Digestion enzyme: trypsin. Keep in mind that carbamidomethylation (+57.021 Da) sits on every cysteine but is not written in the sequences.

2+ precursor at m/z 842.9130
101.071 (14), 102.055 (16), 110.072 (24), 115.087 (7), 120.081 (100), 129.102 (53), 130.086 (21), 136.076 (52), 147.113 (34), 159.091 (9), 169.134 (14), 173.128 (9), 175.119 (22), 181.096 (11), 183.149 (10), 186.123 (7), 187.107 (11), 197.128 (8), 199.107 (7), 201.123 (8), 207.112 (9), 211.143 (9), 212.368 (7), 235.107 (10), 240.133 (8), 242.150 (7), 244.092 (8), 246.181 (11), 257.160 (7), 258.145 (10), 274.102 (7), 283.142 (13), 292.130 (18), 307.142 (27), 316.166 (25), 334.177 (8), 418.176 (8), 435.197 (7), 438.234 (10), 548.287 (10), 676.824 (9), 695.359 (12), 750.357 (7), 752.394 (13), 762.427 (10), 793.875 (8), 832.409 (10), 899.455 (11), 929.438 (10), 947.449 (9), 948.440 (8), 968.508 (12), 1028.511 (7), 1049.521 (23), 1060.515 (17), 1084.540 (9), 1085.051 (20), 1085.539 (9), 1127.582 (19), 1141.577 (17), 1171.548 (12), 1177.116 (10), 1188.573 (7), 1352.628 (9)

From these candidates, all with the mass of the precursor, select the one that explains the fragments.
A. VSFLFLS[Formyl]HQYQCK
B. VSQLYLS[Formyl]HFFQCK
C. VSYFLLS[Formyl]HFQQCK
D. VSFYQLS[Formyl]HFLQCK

D fits best.

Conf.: 0.90
Identified fragments:
Imm-Q 101.07
Imm-H 110.07
Imm-F 120.08
y1-H2O 129.10
y1-NH3 130.09
Imm-Y 136.08
y1 147.11
b2 187.11
int SF-CO 207.11
int SF 235.11
int QL 242.15
int YQ 292.13
y2 307.14
b3-H2O 316.17
b3 334.18
y3-NH3 418.18
y3 435.20
y4 548.29
y5 695.36
y6 832.41
y7-H2O 929.44
y7 947.45
y8 1060.52
y9-NH3 1171.55
y9 1188.57